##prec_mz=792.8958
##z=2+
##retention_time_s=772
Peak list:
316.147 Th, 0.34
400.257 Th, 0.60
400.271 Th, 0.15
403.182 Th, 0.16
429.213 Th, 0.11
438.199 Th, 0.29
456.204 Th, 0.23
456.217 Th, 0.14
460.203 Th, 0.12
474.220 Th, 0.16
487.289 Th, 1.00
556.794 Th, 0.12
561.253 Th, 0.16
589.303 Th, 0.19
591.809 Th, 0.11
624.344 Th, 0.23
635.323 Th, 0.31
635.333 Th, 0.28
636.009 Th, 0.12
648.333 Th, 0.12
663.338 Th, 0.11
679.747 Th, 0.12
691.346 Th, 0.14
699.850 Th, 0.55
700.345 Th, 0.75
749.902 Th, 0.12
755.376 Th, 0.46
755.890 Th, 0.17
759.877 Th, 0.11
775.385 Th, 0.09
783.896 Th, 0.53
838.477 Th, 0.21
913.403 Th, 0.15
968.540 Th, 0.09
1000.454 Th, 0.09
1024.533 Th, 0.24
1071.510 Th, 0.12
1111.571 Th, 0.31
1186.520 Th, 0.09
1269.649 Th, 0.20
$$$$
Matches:
1. SVESASGETLHSPKVG - 0.99
PTMs: none
Formula: C66H109N19O26
Calculated monoisotopic mass: 1583.7791 Da
Precursor error: -1.3 ppm
Bond coverage: 10 of 15
Taxon: Mus musculus
Neutral mass: 1583.777 Da
Peak annotations: b3 = 316.147; y4 = 400.257; b4 = 403.182; b5-H2O = 456.204; b5 = 474.220; y5 = 487.289; b6 = 561.253; y12(2+) = 591.809; y6 = 624.344; y13(2+) = 635.323; y14-NH3(2+) = 691.346; y14(2+) = 699.850; y14(2+) M+1 = 700.345; b15(2+) = 755.376; parent-H2O(2+) = 783.896; y8 = 838.477; y10 = 1024.533; y11 = 1111.571; y13 = 1269.649

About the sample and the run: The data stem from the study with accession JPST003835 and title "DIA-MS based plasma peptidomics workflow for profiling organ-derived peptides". Taxon: Mus musculus. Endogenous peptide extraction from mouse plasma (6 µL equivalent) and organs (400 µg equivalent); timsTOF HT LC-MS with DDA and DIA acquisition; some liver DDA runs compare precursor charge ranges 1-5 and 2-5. Sample conditions: material: plasma; extract: endogenous peptide extract. No enzymatic digestion preceded the measurement of these peptides. Mass spectrometer used: timsTOF HT.